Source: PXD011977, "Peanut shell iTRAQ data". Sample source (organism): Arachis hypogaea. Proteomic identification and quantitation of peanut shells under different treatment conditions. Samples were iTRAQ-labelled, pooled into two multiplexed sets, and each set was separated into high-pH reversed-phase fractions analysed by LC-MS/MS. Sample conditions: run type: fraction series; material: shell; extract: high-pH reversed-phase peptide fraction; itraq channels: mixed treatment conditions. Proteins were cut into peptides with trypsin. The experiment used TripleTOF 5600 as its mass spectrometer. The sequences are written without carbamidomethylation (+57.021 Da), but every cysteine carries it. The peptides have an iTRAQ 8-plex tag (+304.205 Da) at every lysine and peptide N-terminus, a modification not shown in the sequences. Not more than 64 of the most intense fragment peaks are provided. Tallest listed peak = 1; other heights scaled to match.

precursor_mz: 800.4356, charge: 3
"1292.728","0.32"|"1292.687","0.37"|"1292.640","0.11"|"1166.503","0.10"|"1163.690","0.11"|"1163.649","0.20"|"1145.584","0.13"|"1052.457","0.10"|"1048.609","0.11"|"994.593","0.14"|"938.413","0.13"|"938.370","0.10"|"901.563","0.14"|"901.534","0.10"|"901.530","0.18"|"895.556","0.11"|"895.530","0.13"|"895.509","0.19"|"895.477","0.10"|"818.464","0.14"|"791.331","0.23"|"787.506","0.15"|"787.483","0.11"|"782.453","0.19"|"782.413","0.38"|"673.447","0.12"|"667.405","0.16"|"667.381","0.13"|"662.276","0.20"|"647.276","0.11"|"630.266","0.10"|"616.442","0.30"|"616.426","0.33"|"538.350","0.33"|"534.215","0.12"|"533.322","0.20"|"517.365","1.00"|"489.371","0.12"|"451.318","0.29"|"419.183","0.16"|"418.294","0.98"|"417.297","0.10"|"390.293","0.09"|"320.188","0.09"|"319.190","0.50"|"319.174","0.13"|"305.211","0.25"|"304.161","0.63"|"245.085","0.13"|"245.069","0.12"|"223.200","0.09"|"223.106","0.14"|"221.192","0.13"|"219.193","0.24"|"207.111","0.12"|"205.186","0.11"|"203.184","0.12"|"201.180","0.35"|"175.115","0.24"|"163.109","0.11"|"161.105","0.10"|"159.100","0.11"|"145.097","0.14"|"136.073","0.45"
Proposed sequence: IVVGNNFDEIVLDESK
Confidence in the match: 0.99
Alternative assignments: none close
Mods: only the fixed ones | Explained intensity: 38% | Cleavages seen: 14 of 15 | Protein: Protein disulfide-isomerase (Ahy_A08g039303, A0A445BVW9) | Species: Arachis hypogaea | Precursor neutral mass: 2398.285 Da | Order taken from the database: I10-V11
Fragment ions:
305.21,whole tag
418.29,b1
451.32,y1
489.37,a2
517.37,b2
538.35,y2
616.43,b3
667.38,y3
673.45,b4
782.41,y4
787.51,b5
895.51,y5
901.53,b6
1048.61,b7
1163.65,b8
1292.69,b9